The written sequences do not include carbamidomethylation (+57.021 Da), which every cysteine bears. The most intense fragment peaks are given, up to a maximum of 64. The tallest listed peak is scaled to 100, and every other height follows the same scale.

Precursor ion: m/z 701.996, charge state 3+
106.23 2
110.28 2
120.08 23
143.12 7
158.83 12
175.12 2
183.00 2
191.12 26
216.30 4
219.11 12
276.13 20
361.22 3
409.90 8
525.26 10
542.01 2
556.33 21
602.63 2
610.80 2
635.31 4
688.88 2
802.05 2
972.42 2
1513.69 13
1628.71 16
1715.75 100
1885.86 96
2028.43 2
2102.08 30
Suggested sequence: AFGISDSYVDGSSFDPQRR
Confidence in the match: very likely, 90%
Other contenders: nothing close
Chemical formula: C91H134N26O32
Theoretical neutral mass: 2102.9657 Da
Intensity explained: 79%
Backbone bonds with an ion: 8 of 18
Organism: Homo sapiens
Order not fixed by the main ion series: A1-F2, S7-D10, G11-D15, P16-R18
Interpreted peaks: 120.08: immonium F, 175.12: y(1), 191.12: a(2), 219.11: b(2), 276.13: b(3), 525.26: y(9)++, 556.33: y(4), 1513.69: y(13), 1628.71: y(14), 1715.75: y(15), 1885.86: y(17)

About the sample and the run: The sample was sourced from Homo sapiens. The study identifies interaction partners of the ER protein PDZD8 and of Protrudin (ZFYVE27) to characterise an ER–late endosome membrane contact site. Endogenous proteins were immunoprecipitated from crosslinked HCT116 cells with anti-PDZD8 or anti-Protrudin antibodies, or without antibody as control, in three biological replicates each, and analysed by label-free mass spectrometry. The sample: strain: HCT116; material: cells; treatment: DSP crosslinking; extract: immunoprecipitation, on-bead tryptic digest. The digest was prepared with trypsin. The spectra were recorded on Q Exactive Plus. Note that fragments of known charge are reported as if singly charged.